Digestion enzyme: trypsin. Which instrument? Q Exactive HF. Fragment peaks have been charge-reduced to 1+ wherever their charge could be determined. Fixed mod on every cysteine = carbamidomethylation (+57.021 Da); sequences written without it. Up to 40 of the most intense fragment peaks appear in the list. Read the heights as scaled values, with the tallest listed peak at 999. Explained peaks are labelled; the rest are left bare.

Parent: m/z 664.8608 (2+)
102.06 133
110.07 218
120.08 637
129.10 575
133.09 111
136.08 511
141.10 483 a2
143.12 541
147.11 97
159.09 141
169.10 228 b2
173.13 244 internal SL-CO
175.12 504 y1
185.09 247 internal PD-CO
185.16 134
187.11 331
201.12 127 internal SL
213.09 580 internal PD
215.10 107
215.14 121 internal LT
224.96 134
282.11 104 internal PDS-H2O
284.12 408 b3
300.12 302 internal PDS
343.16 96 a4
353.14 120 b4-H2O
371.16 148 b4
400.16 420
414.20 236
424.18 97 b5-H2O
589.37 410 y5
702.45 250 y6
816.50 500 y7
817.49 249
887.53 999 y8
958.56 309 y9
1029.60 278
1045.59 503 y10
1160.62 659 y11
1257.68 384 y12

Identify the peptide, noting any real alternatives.
  APDSAANLTSLLR - 0.99

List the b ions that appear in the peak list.
b2, b3 and b4.